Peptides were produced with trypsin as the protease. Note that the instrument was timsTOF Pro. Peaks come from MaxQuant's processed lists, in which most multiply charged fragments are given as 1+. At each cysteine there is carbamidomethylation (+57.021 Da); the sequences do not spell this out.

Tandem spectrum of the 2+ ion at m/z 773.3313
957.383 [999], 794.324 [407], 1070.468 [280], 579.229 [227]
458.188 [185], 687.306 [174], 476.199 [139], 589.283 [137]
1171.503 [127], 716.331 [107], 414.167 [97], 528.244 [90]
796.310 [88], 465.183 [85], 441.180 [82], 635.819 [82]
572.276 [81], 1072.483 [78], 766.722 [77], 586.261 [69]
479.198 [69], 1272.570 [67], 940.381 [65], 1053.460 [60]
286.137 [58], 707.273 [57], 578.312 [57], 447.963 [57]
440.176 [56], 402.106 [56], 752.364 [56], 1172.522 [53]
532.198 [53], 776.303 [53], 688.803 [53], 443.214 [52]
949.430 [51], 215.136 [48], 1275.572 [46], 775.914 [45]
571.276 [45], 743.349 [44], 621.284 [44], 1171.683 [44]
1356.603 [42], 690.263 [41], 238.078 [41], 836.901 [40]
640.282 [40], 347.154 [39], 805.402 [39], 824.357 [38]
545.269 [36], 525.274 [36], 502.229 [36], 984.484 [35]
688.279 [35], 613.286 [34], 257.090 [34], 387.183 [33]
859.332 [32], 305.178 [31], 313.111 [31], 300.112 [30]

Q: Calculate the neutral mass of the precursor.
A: With 1.00728 as the proton mass, (m/z − 1.00728) × 2 = 1544.648 Da.

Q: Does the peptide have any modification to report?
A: No, none.

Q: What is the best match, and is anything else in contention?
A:
1) GDTTTLYSQGGHGHD (0.99)

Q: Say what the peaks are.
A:
458.188,b5-H2O+
465.183,y4+
476.199,b5+
479.198,y9++
571.276,b6-H2O+
579.229,y6+
586.261,y11++
589.283,b6+
687.306,y13++
690.263,y7-NH3+
707.273,y7+
776.303,y8-H2O+
794.324,y8+
949.430,b9-H2O+
957.383,y9+
1070.468,y10+
1171.503,y11+
1272.570,y12+
1275.572,b13+
1356.603,y13-NH3+

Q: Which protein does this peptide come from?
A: Latent-transforming growth factor beta-binding protein 2 (LTBP2, Q14767), residues 376 to 390.

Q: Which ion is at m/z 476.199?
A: mz=476.199; ion=b5+; description=the first 5 residues (GDTTT), charge 1+

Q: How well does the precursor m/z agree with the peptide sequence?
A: Against the calculated m/z of 773.3319, the error is -0.7 ppm.

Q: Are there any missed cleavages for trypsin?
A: No missed sites.